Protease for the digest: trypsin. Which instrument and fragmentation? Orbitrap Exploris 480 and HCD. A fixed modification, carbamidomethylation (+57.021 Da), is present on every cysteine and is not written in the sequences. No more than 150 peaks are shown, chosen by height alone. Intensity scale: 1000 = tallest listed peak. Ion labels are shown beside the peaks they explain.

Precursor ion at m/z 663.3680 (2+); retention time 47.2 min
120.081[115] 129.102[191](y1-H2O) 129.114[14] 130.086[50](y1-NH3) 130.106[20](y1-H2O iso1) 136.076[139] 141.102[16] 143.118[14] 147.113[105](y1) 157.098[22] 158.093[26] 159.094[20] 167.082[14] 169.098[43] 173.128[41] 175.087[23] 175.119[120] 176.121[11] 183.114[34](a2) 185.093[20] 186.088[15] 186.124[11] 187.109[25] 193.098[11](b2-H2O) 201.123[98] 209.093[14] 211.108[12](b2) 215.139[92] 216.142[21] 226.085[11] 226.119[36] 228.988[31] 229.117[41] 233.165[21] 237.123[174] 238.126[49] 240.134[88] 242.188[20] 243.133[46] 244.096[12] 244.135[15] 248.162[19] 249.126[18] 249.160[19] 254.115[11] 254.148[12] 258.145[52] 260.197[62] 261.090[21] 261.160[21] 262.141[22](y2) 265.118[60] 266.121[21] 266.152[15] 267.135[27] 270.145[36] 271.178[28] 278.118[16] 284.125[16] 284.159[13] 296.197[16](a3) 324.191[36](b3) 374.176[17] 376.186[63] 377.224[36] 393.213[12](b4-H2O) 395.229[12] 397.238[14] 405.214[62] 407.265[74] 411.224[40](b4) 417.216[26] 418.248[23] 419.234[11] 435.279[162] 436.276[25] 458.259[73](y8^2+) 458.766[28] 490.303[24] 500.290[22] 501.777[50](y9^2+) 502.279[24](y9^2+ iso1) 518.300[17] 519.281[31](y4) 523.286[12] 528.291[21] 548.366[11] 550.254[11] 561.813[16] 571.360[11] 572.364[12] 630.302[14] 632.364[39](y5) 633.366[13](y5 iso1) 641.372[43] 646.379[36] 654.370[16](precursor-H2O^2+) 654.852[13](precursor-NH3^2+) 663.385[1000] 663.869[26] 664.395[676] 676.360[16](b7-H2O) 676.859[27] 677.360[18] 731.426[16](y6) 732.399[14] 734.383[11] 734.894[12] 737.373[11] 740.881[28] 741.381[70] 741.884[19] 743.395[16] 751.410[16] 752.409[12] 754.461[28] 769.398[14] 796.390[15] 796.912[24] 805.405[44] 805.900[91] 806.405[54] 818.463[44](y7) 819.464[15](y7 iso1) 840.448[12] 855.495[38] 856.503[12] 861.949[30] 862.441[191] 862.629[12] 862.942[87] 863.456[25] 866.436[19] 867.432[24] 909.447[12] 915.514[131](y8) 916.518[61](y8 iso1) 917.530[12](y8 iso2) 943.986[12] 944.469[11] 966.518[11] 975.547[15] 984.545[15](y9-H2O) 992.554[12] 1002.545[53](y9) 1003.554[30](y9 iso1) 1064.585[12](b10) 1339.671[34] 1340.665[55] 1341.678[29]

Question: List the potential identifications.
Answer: (pyro)-QVISPSVLKEDK
Match probability: 0.99
Alternative assignments: none

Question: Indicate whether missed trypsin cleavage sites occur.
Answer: 1, namely after K9.

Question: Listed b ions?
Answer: b2, b3, b4 and b10.